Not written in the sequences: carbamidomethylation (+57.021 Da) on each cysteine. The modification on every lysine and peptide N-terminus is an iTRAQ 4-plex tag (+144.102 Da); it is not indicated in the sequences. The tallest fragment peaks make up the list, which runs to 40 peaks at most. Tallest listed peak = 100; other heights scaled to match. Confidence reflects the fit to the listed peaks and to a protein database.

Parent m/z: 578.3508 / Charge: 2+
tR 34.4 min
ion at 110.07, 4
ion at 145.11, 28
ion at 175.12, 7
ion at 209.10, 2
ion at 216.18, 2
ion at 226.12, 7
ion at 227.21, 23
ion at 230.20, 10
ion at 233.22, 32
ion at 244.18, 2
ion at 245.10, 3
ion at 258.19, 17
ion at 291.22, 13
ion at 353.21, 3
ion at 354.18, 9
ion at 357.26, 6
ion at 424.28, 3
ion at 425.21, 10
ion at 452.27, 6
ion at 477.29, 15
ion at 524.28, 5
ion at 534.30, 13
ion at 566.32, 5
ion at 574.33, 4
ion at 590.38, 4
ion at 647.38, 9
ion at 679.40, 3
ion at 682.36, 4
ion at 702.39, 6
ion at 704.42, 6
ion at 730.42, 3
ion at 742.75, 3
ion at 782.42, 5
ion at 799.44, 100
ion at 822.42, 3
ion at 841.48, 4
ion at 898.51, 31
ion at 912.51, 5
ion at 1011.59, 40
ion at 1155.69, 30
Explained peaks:
291.22,y1
477.29,y2
590.38,y3
704.42,y4
841.48,y5
912.51,y6
244.18,b1
452.27,b3
566.32,b4
679.40,b5
216.18,a1
424.28,a3
1155.69,precursor
110.07,imm H
145.11,cleaved tag
Leading candidate: VAHNIWK (fairly high, 90%)
Cleavages seen: 6 of 6; Precursor neutral mass: 1154.687 Da; Residues whose order the peaks leave open: none

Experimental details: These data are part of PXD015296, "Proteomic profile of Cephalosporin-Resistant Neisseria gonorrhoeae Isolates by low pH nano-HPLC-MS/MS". The sample was taken from Neisseria gonorrhoeae. Recorded for this sample: material: cells; medium: GC agar; time: 20 h growth; extract: whole-cell lysate, tryptic peptides; itraq channels: reference strain ATCC 49226 (114) and three cephalosporin-resistant clinical isolates (115, 116, 117). Digestion of the proteins employed trypsin. Instrument = Q Exactive.